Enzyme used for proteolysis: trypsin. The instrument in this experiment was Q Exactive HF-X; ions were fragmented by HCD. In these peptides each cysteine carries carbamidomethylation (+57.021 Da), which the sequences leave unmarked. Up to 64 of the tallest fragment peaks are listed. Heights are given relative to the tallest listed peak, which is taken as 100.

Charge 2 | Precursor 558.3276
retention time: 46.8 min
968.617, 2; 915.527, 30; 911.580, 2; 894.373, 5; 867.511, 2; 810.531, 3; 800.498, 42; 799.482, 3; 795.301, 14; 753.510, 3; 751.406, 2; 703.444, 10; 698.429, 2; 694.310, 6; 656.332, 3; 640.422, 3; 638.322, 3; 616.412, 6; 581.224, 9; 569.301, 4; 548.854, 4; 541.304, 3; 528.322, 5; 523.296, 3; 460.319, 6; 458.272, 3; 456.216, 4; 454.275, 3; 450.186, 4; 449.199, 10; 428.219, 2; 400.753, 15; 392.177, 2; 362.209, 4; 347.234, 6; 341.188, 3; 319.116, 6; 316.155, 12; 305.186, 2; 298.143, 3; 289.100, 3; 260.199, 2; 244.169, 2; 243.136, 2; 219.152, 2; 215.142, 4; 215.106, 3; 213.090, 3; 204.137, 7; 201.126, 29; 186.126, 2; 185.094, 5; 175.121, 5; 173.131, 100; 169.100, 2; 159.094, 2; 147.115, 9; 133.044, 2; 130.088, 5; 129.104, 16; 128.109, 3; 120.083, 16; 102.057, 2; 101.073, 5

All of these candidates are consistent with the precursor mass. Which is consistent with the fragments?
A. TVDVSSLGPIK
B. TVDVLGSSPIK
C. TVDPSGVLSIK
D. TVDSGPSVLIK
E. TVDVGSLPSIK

Answer: C

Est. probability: 99%
Peaks accounted for:
147.12 y1 +K
260.20 y2 +I
347.23 y3 +S
460.32 y4 +L
616.41 y6 +GV
703.44 y7 +S
800.50 y8 +P
400.75 y8++
915.53 y9 +D
458.27 y9++
201.13 b2 +TV
316.16 b3 +D
656.33 b7
129.10 y1-H2O
130.09 y1-NH3
298.14 b3-H2O
638.32 b7-H2O
751.41 b8-H2O
173.13 a2
185.09 int. PS
213.09 int. DP
215.11 int. VD
341.19 int. PSGV
454.28 int. PSGVL
541.30 int. PSGVLS
Likely also present: IKPALESGALLMCDR (3+), giving y1 175.12, y3 450.19, y4 581.22, y5 694.31, b9 867.51